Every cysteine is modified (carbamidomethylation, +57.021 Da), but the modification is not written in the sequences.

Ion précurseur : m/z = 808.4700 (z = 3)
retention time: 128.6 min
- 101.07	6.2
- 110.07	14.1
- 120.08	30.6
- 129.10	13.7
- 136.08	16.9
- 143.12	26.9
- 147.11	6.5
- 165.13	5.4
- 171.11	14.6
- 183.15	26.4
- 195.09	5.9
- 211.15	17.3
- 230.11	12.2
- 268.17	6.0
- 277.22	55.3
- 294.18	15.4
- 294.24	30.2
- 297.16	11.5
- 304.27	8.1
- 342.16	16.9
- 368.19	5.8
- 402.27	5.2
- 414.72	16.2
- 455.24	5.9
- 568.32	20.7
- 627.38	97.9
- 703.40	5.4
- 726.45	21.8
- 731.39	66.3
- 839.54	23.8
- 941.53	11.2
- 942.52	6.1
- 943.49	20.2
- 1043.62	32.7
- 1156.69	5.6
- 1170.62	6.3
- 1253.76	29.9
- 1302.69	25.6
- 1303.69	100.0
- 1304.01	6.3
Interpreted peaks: 627.38 -> y6, 731.39 -> b6, 1043.62 -> y10, 120.08 -> imm F, 1253.76 -> y12, 143.12 -> internal LG-CO, 183.15 -> internal PI-CO, 839.54 -> y8, 726.45 -> y7, 568.32 -> b5, 211.15 -> internal PI, 342.16 -> b3, 136.08 -> imm Y, 414.72 -> b7^2+, 171.11 -> internal LG, 110.07 -> imm H, 129.10 -> y1-H2O, 230.11 -> internal TQ, 297.16 -> internal PQA, 941.53 -> b8, 147.11 -> y1, 1170.62 -> b10, 101.07 -> imm Q, 268.17 -> internal PLG, 195.09 -> b2, 455.24 -> b4, 368.19 -> internal PQAA, 1156.69 -> y11, 402.27 -> y4
Best match: GHFLLYPITQPLGFLVPQAALK [secure]
Modified residues: none | Theoretical neutral mass: 2422.3777 Da | Precursor mass error: +4.3 ppm | Source protein: Homeobox protein unc-4 homolog (UNCX, A6NJT0) | Position in protein: 376-397 | Measured neutral mass: 2422.388 Da | Order not shown by the fragments: G1-H2, T9-Q10, G13-F14, P17-Q18, A19-L21

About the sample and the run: The sample was taken from Homo sapiens. Recorded for this sample: strain: HEK293; material: cells; fraction: 14. Digestion of the proteins employed trypsin. Fragmentation = HCD.